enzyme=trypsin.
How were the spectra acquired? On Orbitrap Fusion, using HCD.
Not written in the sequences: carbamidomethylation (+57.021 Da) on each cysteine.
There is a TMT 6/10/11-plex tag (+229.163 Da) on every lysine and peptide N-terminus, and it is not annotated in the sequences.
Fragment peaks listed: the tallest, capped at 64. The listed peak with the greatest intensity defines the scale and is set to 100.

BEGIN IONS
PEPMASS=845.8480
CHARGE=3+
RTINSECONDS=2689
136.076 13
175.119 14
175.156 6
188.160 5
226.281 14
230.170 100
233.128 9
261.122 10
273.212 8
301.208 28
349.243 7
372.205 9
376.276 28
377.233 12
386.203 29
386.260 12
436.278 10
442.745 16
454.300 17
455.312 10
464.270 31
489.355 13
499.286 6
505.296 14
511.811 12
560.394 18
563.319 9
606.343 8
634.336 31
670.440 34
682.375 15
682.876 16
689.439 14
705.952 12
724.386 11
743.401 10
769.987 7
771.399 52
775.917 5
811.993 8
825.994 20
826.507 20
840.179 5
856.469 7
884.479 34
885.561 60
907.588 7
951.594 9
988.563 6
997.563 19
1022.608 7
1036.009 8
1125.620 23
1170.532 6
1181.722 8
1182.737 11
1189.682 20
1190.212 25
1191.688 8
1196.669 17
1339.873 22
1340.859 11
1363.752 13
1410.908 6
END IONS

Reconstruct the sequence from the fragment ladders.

Given a precursor m/z of 845.8480 and a charge of 3+, the neutral mass equals 2534.522 Da.

y ions: C-terminus first, starting mass water plus a proton (19.018):
y1 376.276: +357.258 = K(+229.16)
y2 489.355: +113.079 = L/I
y3 560.394: +71.039 = A
y4 689.439: +129.045 = E
y6 885.561: +196.122 = possibly P + V (order not shown)
y8 1339.873: +454.312 = possibly K(+229.16) + P (order not shown)
y9 1410.908: +71.035 = A
Remaining mass between the last y ion and MH+: 1124.62 = residues left unassigned

Take a proton (1.007) as the start and read the b series from the N-terminus:
b1 377.233: +376.226 = F with the terminal +229.16
b2 505.296: +128.063 = Q
b3 634.336: +129.040 = E
b4 771.399: +137.063 = H
b5 884.479: +113.080 = L/I
b6 997.563: +113.084 = L/I
b7 1125.620: +128.057 = Q
b8 1196.669: +71.049 = A

Sequence with mass gaps: FQEHLLQA{454.312}{196.122}EALK. I and L are not distinguished.

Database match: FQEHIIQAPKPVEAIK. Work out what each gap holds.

454.312: PK(tmt), 454.311 by calculation
196.122: PV, 196.121 by calculation
Total: 2534.519 Da calculated, 2534.522 Da from the precursor.

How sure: almost certain
Annotation: 376.28: y1 | 489.36: y2 | 560.39: y3 | 689.44: y4 | 885.56: y6 | 1339.87: y8 | 670.44: y8²⁺ | 1410.91: y9 | 705.95: y9²⁺ | 769.99: y10²⁺ | 951.59: y13²⁺ | 377.23: b1 | 505.30: b2 | 634.34: b3 | 771.40: b4 | 386.20: b4²⁺ | 884.48: b5 | 442.75: b5²⁺ | 997.56: b6 | 499.29: b6²⁺ | 1125.62: b7 | 563.32: b7²⁺ | 1196.67: b8 | 825.99: b10²⁺ | 988.56: b13²⁺ | 349.24: a1 | 606.34: a3 | 743.40: a4 | 840.18: p-NH3³⁺ | 230.17: whole tag